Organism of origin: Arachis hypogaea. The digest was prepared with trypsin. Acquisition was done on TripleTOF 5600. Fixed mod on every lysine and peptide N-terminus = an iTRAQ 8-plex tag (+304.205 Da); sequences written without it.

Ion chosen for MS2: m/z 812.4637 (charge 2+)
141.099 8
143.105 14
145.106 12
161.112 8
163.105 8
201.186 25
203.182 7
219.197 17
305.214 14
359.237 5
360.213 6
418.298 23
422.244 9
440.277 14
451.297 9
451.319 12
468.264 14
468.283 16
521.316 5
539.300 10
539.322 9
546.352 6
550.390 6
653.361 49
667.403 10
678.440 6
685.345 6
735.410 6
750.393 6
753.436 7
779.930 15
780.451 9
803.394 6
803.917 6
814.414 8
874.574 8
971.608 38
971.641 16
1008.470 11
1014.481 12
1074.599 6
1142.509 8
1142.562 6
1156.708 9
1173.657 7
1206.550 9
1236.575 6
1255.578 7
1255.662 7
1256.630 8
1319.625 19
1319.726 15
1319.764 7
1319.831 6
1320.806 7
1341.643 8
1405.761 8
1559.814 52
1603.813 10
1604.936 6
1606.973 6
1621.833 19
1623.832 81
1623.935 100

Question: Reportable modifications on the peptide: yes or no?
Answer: No, none to report.

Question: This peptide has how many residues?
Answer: 9 residues.

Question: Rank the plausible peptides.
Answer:
#1 YANPPVQVK (99%)

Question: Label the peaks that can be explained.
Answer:
* 305.214 = tag ion
* 422.244 = int PPVQ
* 440.277 = a1
* 451.319 = y1
* 468.283 = b1
* 521.316 = b2-H2O
* 539.322 = b2
* 550.390 = y2
* 653.361 = b3
* 678.440 = y3
* 874.574 = y5
* 971.608 = y6
* 1074.599 = b7
* 1156.708 = y8
* 1173.657 = b8

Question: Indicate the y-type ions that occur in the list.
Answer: y1, y2, y3, y5, y6 and y8.

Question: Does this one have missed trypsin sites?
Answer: Zero missed sites.

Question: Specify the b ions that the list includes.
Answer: b1, b2, b3, b7 and b8.

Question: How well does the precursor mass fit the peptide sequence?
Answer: Calculation gives m/z 812.4876, hence an error of -29.4 ppm.